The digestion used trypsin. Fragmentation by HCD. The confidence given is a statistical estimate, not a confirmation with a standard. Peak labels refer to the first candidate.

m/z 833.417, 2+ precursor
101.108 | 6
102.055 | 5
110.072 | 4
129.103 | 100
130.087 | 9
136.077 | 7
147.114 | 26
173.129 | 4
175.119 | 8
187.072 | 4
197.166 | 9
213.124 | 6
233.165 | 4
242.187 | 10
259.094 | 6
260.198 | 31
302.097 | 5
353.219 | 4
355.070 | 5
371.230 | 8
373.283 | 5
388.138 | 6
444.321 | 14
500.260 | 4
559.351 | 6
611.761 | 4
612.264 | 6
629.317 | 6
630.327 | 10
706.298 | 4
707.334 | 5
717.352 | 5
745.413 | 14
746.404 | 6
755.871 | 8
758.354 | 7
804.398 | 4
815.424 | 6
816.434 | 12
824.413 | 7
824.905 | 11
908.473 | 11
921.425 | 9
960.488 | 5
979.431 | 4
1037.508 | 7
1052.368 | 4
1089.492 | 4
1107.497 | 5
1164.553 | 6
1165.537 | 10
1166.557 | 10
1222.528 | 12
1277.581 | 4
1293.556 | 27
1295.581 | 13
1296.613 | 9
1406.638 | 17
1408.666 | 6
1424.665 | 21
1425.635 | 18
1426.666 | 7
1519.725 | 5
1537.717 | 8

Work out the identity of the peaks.
y1 147.114; y2 260.198; y3 373.283; y4 444.321; y5 559.351; y7 745.413; y8 908.473; y9 1037.508; y10 1166.557; y12 1424.665; y13 1537.717; b2 242.187; b3 371.230; b5 629.317; b6 758.354; b7 921.425; b9 1107.497; b10 1222.528; b10++ 611.761; b11 1293.556; b12 1406.638; b13 1519.725; y1-H2O 129.103; y1-NH3 130.087; y11-H2O 1277.581; b3-H2O 353.219; b9-H2O 1089.492; a1 101.108; p-H2O++ 824.413; p-NH3++ 824.905; int. GE 187.072; int. EE 259.094; int. GED 302.097; int. EEE 388.138; immonium E 102.055; immonium Y 136.077

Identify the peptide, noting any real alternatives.
KIEEEEYGEDAILK (prob. 99%)

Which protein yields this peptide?
COX assembly mitochondrial protein 2 (CMC2, Q3E7A4), residues 75 to 88.

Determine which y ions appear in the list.
y1, y2, y3, y4, y5, y7, y8, y9, y10, y12 and y13.

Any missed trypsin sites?
1, after K1.

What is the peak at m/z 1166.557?
m/z 1166.557 corresponds to y10, i.e. the last 10 residues (EEYGEDAILK), charge 1+.